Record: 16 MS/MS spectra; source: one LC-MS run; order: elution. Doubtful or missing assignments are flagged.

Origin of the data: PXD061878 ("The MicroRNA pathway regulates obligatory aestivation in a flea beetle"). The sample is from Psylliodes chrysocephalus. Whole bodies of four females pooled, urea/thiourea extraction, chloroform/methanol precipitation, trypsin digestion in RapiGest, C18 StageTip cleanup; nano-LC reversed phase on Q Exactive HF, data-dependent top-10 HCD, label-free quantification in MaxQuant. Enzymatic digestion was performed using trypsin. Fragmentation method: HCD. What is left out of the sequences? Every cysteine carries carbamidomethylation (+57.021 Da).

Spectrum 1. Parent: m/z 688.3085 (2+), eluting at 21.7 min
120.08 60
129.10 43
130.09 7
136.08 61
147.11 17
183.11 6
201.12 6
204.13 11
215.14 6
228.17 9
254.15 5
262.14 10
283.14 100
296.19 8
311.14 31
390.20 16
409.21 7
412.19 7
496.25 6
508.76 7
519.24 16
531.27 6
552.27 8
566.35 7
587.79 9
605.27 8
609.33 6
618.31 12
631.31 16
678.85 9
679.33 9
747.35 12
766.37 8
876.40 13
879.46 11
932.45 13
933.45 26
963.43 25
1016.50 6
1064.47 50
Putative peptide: FYTSEEVENEK picked at isotope +1
Probability: 99%
Lower-ranked matches: -
Formula: C60H87N13O24; Calculated monoisotopic mass: 1373.5987 Da; Protein: Proteasome subunit alpha type (PSYICH_LOCUS9129, A0A9P0CYY3)
What each peak is: 120.08 imm(F); 129.10 y1-H2O+; 130.09 y1-NH3+; 136.08 imm(Y); 147.11 y1+; 283.14 a2+; 311.14 b2+; 390.20 y3+; 412.19 b3+; 519.24 y4+; 605.27 y10-H2O++; 618.31 y5+; 747.35 y6+; 876.40 y7+; 963.43 y8+; 1064.47 y9+

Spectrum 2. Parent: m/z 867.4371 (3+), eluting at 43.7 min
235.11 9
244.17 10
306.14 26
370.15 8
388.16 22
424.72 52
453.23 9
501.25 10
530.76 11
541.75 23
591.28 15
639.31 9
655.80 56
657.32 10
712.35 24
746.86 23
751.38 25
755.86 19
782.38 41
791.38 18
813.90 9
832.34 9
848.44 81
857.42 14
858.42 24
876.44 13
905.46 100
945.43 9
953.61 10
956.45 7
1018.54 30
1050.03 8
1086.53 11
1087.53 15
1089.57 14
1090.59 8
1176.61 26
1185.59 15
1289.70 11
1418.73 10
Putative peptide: YSHLTDDLHVEISALGPPAEAHAR picked at isotope +1
Probability: 99%
Lower-ranked matches: -
Formula: C114H175N33O37; Calculated monoisotopic mass: 2598.2827 Da; Protein: K Homology domain-containing protein (PSYICH_LOCUS14399, A0A9P0D9W0)
What each peak is: 370.15 b3-H2O+; 388.16 b3+; 424.72 y8++; 453.23 y9++; 501.25 b4+; 541.75 b9++; 591.28 b10++; 655.80 b11++; 712.35 b12++; 746.86 b13-H2O++; 751.38 y7+; 755.86 b13++; 782.38 b14-H2O++; 791.38 b14++; 848.44 y8+; 876.44 b16++; 905.46 y9+; 945.43 b8+; 1018.54 y10+; 1050.03 y20++; 1089.57 y11+; 1176.61 y12+; 1289.70 y13+; 1418.73 y14+

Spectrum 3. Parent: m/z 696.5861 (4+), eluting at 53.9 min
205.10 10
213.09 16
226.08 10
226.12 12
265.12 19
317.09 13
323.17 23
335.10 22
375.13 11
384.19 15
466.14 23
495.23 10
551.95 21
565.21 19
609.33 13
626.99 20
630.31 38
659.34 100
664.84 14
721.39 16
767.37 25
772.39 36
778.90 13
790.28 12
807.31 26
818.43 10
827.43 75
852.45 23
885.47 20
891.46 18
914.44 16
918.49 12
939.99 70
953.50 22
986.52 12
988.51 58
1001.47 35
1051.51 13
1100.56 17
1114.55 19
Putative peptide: SSCMVNQPPGAPDLTLLSFHGGFHGR picked at isotope +1
Probability: 99%
Lower-ranked matches: -
Formula: C121H184N36O36S2; Calculated monoisotopic mass: 2781.3115 Da; Protein: (S)-3-amino-2-methylpropionate transaminase (PSYICH_LOCUS11877, A0A9P0D638)
What each peak is: 205.10 internal-GF; 213.09 internal-PD; 226.12 internal-QP; 317.09 b3-H2O+; 323.17 internal-QPP; 335.10 b3+; 384.19 y7++; 466.14 b4+; 551.95 y15+++; 565.21 b5+; 626.99 y18+++; 630.31 y6+; 659.34 y19+++; 664.84 y12++; 721.39 y13++; 767.37 y7+; 778.90 y14++; 790.28 b7-NH3+; 807.31 b7+; 827.43 y15++; 891.46 y17++; 914.44 y8+; 939.99 y18++; 988.51 y19++; 1001.47 y9+; 1100.56 y21-H2O++; 1114.55 y10+

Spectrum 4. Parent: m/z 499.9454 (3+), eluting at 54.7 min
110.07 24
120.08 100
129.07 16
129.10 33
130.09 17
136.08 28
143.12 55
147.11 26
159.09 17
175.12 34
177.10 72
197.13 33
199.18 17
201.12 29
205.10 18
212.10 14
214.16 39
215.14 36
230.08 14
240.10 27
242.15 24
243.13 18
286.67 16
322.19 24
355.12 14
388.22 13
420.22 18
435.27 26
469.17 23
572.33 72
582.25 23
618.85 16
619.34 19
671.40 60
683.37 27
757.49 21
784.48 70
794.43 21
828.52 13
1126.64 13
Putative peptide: GFQIIDLAIHPSGK picked at isotope +2
Probability: 30%
Lower-ranked matches: GFQ(+0.98)IIDLAIHPSGK picked at isotope +1 (10%)
What each peak is for the first candidate: 110.07 imm(H); 120.08 imm(F); 129.10 y1-H2O+; 130.09 y1-NH3+; 147.11 y1+; 177.10 a2+; 205.10 b2+; 322.19 internal-AIH; 388.22 y4+; 435.27 internal-LAIH

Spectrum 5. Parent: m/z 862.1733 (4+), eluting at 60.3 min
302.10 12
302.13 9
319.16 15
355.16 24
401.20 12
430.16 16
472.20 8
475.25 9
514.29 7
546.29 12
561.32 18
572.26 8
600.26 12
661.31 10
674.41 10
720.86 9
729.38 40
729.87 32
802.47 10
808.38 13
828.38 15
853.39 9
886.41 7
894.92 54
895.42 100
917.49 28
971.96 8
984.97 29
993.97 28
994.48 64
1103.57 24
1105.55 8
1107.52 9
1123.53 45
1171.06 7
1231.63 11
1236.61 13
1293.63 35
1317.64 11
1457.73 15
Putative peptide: DSVVILHACAHNPTGTDPTPEQWDQISDVIK picked at isotope +2
Probability: 90%
Lower-ranked matches: -
Formula: C149H231N41O51S; Calculated monoisotopic mass: 3442.6463 Da; Protein: Aspartate aminotransferase (PSYICH_LOCUS5373, A0A9P0CRM2)
What each peak is: 302.13 b3+; 355.16 internal-PEQ; 401.20 b4+; 472.20 internal-PTGTD; 514.29 b5+; 561.32 y5+; 674.41 y6+; 720.86 y12-NH3++; 729.38 y12++; 802.47 y7+; 886.41 b17-NH3++; 894.92 b17++; 895.42 b17++ isotope; 917.49 y8+; 984.97 b19-H2O++; 993.97 b19++; 994.48 b19++ isotope; 1103.57 y9+; 1171.06 b22++; 1231.63 y10+; 1317.64 b12+; 1457.73 y12+

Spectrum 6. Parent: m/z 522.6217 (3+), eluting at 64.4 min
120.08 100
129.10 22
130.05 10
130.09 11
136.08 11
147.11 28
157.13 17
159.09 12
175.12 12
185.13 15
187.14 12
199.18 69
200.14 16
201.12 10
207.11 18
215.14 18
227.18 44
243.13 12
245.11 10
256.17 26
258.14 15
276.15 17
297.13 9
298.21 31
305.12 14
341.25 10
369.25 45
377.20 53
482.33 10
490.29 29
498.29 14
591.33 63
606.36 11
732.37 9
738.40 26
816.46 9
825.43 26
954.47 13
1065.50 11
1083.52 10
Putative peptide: LLAAIEESFTITEK picked at isotope +1
Probability: 99%
Lower-ranked matches: -
Formula: C71H117N15O24; Calculated monoisotopic mass: 1563.8396 Da; Protein: GST C-terminal domain-containing protein (PSYICH_LOCUS14831, A0A9P0D456)
What each peak is: 120.08 imm(F); 129.10 y1-H2O+; 130.09 y1-NH3+; 147.11 y1+; 157.13 internal-LA-CO; 185.13 internal-LA; 187.14 internal-TI-CO; 199.18 a2+; 215.14 internal-TI; 227.18 b2+; 243.13 internal-IE; 256.17 internal-LAA; 258.14 y2-H2O+; 276.15 y2+; 298.21 b3+; 341.25 a4+; 369.25 b4+; 377.20 y3+; 482.33 b5+; 490.29 y4+; 591.33 y5+; 738.40 y6+; 825.43 y7+; 954.47 y8+; 1065.50 y9-H2O+; 1083.52 y9+

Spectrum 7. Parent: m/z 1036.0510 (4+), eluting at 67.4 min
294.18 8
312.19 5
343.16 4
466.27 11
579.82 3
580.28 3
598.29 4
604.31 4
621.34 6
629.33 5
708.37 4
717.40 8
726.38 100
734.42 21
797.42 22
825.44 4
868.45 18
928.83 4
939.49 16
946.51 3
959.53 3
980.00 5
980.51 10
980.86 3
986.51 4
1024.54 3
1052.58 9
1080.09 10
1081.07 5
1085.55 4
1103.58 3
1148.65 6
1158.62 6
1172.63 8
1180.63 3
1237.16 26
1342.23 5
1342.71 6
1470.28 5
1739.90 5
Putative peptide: NPPQALLPGAQAPVQQAVHIQGQEPLTATMLAAAPPQEQK picked at isotope +2
Probability: 90%
Lower-ranked matches: -
Formula: C182H296N52O56S; Calculated monoisotopic mass: 4138.1633 Da; Protein: Polyadenylate-binding protein (PSYICH_LOCUS4465, A0A9P0CNQ4)
What each peak is: 294.18 internal-PLT-H2O; 312.19 internal-PLT; 604.31 b6-NH3+; 621.34 b6+; 629.33 y5+; 708.37 y6-H2O+; 717.40 b7-NH3+; 726.38 y6+; 734.42 b7+; 797.42 y7+; 825.44 y16-NH3++; 868.45 y8+; 939.49 y9+; 959.53 b10+; 1052.58 y10+; 1080.09 b21++; 1103.58 y32+++; 1158.62 b12+; 1172.63 b23++; 1237.16 b24++; 1470.28 b29-NH3++

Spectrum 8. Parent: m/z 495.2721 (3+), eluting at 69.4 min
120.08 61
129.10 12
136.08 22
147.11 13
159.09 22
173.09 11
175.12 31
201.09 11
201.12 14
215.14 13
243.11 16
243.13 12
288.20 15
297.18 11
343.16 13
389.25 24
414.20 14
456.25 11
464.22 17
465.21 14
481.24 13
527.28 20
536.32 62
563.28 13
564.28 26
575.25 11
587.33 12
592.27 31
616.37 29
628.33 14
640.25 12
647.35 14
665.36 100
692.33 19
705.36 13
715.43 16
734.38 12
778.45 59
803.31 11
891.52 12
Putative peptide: VSYNQLLEFTLR picked at isotope +1
Probability: 99%
Lower-ranked matches: -
Formula: C68H107N17O20; Calculated monoisotopic mass: 1481.7878 Da; Protein: Laminin subunit gamma-1 (PSYICH_LOCUS1094, A0A9P0G280)
What each peak is: 120.08 imm(F); 136.08 imm(Y); 175.12 y1+; 215.14 internal-TL; 243.11 internal-NQ; 243.13 internal-LE; 288.20 y2+; 389.25 y3+; 464.22 b4+; 536.32 y4+; 564.28 a5+; 575.25 b5-NH3+; 592.27 b5+; 647.35 y5-H2O+; 665.36 y5+; 705.36 b6+; 778.45 y6+; 891.52 y7+

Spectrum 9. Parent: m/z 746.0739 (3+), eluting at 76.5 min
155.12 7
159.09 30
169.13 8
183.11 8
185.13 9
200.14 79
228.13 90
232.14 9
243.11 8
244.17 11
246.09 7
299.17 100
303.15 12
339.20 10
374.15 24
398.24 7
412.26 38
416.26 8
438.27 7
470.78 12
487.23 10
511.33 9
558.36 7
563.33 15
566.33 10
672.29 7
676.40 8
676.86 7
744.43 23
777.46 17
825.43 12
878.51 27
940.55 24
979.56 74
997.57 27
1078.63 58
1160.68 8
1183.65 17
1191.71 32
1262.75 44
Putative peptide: MNQLPGLAVQWGPVGEVGALAK picked at isotope +1
Probability: 90%
Lower-ranked matches: -
Formula: C101H163N27O28S; Calculated monoisotopic mass: 2234.1882 Da; Protein: Fatty acid synthase (PSYICH_LOCUS3221, A0A9P0G9W7)
What each peak is: 159.09 imm(W); 200.14 y2-H2O+; 228.13 internal-VGA; 246.09 b2+; 299.17 internal-AVQ; 339.20 internal-QLP; 374.15 b3+; 412.26 internal-LAVQ; 438.27 internal-PGLAV; 470.78 y10++; 487.23 b4+; 558.36 y6+; 566.33 internal-PGLAVQ; 744.43 y8+; 825.43 b8+; 940.55 y10+; 979.56 y11-H2O+; 997.57 y11+; 1183.65 y12+

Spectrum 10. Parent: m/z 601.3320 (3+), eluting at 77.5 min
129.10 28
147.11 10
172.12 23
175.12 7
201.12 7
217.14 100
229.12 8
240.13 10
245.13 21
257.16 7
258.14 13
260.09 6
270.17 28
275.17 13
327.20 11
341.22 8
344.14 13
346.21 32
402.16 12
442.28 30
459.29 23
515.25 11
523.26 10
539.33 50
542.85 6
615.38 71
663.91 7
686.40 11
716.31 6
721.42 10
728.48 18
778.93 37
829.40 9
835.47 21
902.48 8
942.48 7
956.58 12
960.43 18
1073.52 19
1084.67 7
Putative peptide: MLDDLEKDLIGVIAQK picked at isotope +1
Probability: 99%
Lower-ranked matches: -
Formula: C79H137N19O26S; Calculated monoisotopic mass: 1799.9703 Da; Protein: KASH domain-containing protein (PSYICH_LOCUS12718, A0A9P0D983)
What each peak is: 129.10 y1-H2O+; 147.11 y1+; 201.12 internal-LD-CO; 217.14 a2+; 229.12 internal-LD; 245.13 b2+; 257.16 y2-H2O+; 258.14 y2-NH3+; 275.17 y2+; 341.22 internal-GVIA; 344.14 internal-LDD; 346.21 y3+; 459.29 y4+; 542.85 y10++; 615.38 y6+; 663.91 y12++; 721.42 y13++; 728.48 y7+; 778.93 y14++; 835.47 y15++; 956.58 y9+; 960.43 b8+; 1073.52 b9+; 1084.67 y10+

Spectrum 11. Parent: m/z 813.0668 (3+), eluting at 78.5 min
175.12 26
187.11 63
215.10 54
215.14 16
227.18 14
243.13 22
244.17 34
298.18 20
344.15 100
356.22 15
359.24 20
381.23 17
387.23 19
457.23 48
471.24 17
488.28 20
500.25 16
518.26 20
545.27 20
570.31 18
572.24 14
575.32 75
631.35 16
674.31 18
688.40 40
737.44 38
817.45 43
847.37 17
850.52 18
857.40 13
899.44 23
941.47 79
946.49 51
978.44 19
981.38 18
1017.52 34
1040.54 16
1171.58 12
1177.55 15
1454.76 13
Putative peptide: TTLAMILEGASGNCAEEISEALR picked at isotope +1
Probability: 95%
Lower-ranked matches: -
Formula: C100H170N28O38S2; Calculated monoisotopic mass: 2435.1672 Da; Protein: Serpin domain-containing protein (PSYICH_LOCUS4499, A0A9P0G8C3)
What each peak is: 175.12 y1+; 298.18 b3-H2O+; 356.22 internal-ILE; 359.24 y3+; 387.23 b4+; 488.28 y4+; 500.25 b5-H2O+; 518.26 b5+; 575.32 y5+; 631.35 b6+; 688.40 y6+; 817.45 y7+; 946.49 y8+; 1017.52 y9+; 1177.55 y10+

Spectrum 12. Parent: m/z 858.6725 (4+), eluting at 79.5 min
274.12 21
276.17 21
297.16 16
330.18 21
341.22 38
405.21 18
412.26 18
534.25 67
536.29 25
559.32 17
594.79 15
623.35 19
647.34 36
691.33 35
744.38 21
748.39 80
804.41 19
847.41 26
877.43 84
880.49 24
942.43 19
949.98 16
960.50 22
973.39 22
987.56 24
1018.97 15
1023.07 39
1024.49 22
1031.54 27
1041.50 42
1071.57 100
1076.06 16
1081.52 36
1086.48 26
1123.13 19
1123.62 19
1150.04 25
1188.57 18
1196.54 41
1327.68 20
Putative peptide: LNLAFVANLFNNHPGLEQNGADGFETIEETR picked at isotope +1
Probability: 65%
Lower-ranked matches: LNLAFVANLFNNHPGLEQN(+0.98)GADGFETIEETR (15%)
What each peak is for the first candidate: 276.17 y2+; 341.22 b3+; 405.21 y3+; 412.26 b4+; 534.25 y4+; 559.32 b5+; 647.34 y5+; 748.39 y6+; 877.43 y7+; 1024.49 y8+; 1081.52 y9+; 1196.54 y10+

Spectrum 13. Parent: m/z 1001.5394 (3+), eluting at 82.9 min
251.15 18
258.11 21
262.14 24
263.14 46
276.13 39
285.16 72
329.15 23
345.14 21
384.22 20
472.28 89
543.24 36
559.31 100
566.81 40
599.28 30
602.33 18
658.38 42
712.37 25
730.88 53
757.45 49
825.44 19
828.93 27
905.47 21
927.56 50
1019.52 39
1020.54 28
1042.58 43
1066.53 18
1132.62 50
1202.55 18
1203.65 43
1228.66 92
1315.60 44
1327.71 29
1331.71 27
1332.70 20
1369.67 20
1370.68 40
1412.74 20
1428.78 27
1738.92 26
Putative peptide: HILGLEGNANIAQELTVWDGIVVSPLDK picked at isotope +1
Probability: 99%
Lower-ranked matches: -
Formula: C135H217N35O42; Calculated monoisotopic mass: 3000.5920 Da; Protein: DZF domain-containing protein (PSYICH_LOCUS2487, A0A9P0G872)
What each peak is: 251.15 b2+; 258.11 internal-QE; 262.14 y2+; 329.15 internal-AQE; 472.28 y4+; 559.31 y5+; 566.81 b11++; 602.33 b12++; 658.38 y6+; 730.88 b14++; 757.45 y7+; 828.93 b16-H2O++; 905.47 b9+; 927.56 y9+; 1019.52 b10+; 1042.58 y10+; 1066.53 b20++; 1132.62 b11+; 1203.65 b12+; 1228.66 y11+; 1327.71 y12+; 1331.71 b13+; 1428.78 y13+

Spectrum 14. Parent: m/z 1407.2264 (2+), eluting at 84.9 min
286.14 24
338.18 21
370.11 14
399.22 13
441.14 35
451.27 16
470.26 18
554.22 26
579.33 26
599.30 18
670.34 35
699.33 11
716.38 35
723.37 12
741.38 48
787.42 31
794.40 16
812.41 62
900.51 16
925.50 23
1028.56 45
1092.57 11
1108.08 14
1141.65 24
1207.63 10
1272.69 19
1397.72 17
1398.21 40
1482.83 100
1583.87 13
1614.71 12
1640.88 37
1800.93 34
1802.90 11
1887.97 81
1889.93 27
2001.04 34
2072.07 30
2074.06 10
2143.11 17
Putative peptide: DLGLAEAAALSCGTPLMLGALAHQIYR picked at isotope +1
Probability: 99%
Lower-ranked matches: -
Formula: C123H202N34O37S2; Calculated monoisotopic mass: 2811.4412 Da; Protein: 3-hydroxyisobutyrate dehydrogenase (PSYICH_LOCUS6988, A0A9P0GDR8)
What each peak is: 286.14 b3+; 338.18 y2+; 399.22 b4+; 451.27 y3+; 470.26 b5+; 579.33 y4+; 599.30 b6+; 670.34 b7+; 716.38 y5+; 723.37 b8-H2O+; 741.38 b8+; 787.42 y6+; 794.40 b9-H2O+; 812.41 b9+; 900.51 y7+; 925.50 b10+; 1028.56 y9+; 1141.65 y10+; 1272.69 y11+; 1397.72 precursor-H2O++; 1398.21 precursor-NH3++; 1482.83 y13+; 1583.87 y14+; 1640.88 y15+; 1800.93 y16+; 1887.97 y17+; 2001.04 y18+; 2072.07 y19+; 2143.11 y20+

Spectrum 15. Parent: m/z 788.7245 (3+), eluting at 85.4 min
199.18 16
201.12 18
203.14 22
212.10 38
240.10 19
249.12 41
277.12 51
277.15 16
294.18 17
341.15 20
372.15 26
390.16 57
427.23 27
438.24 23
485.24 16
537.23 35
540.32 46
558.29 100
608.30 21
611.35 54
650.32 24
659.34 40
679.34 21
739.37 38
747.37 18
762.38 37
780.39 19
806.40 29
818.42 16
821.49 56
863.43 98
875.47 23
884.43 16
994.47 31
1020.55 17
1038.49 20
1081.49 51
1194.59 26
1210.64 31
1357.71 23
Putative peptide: FEPNPDALATIISMGFTPDQAK picked at isotope +1
Probability: 90%
Lower-ranked matches: -
Formula: C106H163N25O34S; Calculated monoisotopic mass: 2362.1515 Da; Protein: Ubiquitin carboxyl-terminal hydrolase (PSYICH_LOCUS233, A0A9P0G6Y2)
What each peak is: 201.12 y2-NH3+; 212.10 internal-PN; 249.12 a2+; 277.12 b2+; 341.15 internal-EPN; 558.29 y5+; 608.30 internal-PNPDAL; 659.34 y6+; 739.37 y21+++; 806.40 y7+; 863.43 y8+; 884.43 b8+; 994.47 y9+; 1038.49 b10-H2O+; 1081.49 y10+; 1194.59 y11+

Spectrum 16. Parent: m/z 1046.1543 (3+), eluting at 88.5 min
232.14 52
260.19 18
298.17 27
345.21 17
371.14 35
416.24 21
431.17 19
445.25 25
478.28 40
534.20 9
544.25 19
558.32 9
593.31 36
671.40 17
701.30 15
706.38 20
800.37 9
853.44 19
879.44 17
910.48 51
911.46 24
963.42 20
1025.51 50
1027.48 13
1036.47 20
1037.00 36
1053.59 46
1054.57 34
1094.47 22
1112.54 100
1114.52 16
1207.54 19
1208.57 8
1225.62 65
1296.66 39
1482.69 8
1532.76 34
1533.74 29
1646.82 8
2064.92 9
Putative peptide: ATEELQQYMIGDEGSWALSDGFLDFVGR picked at isotope +2
Probability: 99%
Lower-ranked matches: -
Formula: C139H204N34O47S; Calculated monoisotopic mass: 3133.4339 Da; Protein: PPPDE domain-containing protein (PSYICH_LOCUS9879, A0A9P0GHG8)
What each peak is: 232.14 y2+; 431.17 b4+; 478.28 y4+; 544.25 b5+; 593.31 y5+; 706.38 y6+; 800.37 b7+; 910.48 y8+; 1025.51 y9+; 1094.47 b9+; 1112.54 y10+; 1207.54 b10+; 1208.57 y11-NH3+; 1225.62 y11+; 1296.66 y12+